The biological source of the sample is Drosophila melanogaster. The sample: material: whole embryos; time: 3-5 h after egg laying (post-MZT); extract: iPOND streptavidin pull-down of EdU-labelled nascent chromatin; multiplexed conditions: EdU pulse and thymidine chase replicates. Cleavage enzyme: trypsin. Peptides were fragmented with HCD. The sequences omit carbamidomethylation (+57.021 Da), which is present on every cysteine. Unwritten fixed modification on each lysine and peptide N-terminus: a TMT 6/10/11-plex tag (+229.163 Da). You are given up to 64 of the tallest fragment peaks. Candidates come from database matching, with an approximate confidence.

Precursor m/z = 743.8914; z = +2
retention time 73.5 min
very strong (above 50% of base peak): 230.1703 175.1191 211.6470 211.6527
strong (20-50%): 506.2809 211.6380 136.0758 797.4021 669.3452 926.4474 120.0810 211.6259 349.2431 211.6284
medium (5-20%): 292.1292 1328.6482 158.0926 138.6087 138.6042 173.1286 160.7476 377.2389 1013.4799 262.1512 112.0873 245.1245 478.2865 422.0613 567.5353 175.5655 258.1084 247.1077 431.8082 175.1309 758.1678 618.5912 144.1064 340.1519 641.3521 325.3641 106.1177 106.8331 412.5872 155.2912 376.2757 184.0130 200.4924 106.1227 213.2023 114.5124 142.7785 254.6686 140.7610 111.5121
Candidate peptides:
  FEYQESLVSR | 99%
Mods: only the fixed ones | Calculated mass: 1485.7666 Da | Precursor mass error: +1.1 ppm | Share of listed intensity explained: 46% | Bonds covered: 8 of 9 | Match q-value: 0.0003 | From protein: Sister chromatid cohesion protein DCC1 (Dmel\CG11788, Q4V3Z5) | Residues: 296-305 | Organism: Drosophila melanogaster | Measured neutral mass: 1485.768 Da
Explained peaks: 175.1191 y1, 262.1512 y2, 377.2389 b1, 506.2809 b2, 669.3452 b3, 797.4021 b4, 926.4474 b5, 1013.4799 b6, 158.0926 y1-NH3, 245.1245 y2-NH3, 349.2431 a1, 478.2865 a2, 641.3521 a3, 112.0873 immonium R-NH3, 120.0810 immonium F, 136.0758 immonium Y, 230.1703 cleaved tag